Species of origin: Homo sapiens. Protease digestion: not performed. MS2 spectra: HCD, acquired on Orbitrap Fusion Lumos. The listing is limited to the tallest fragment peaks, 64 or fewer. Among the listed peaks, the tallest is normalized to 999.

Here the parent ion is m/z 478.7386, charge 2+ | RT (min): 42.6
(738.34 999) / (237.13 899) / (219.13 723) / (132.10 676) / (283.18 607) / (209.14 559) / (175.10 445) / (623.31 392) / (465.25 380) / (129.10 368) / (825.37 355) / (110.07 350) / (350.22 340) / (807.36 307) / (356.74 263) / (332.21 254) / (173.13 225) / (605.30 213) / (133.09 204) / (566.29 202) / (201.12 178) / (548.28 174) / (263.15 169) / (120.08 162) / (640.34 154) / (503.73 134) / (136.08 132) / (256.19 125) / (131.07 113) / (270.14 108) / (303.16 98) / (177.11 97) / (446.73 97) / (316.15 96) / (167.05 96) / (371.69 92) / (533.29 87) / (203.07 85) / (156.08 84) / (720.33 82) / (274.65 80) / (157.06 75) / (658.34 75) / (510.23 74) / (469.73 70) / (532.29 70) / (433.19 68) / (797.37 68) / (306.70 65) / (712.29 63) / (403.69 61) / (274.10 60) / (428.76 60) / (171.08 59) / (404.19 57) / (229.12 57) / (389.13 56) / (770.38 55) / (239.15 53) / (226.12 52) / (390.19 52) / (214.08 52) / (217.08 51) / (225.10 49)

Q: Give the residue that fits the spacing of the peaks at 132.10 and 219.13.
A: Here the gap is 87.03, a match for serine (S) with its residue mass of 87.03.

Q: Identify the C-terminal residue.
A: L/I = leucine or isoleucine.

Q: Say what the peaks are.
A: immonium H 110.07 | y(1) 132.10 | y(2)-18 201.12 | internal DS 203.07 | a(2) 209.14 | internal DT 217.08 | y(2) 219.13 | internal ID 229.12 | b(2) 237.13 | internal DTG 274.10 | b(5)-18^2 274.65 | b(6)-18^2 303.16 | y(3)-18 316.15 | b(3)-18 332.21 | b(3) 350.22 | internal DTGD 389.13 | b(8)-18^2 404.19 | b(4) 465.25 | parent-18^2 469.73 | b(5)-18 548.28 | b(5) 566.29 | b(6)-18 605.30 | b(6) 623.31 | y(7) 720.33 | b(7) 738.34 | b(8)-18 807.36 | b(8) 825.37

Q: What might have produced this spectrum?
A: {"HVIDTGDSL": "99%"}

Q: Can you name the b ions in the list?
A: b2, b3, b4, b5, b6, b7 and b8.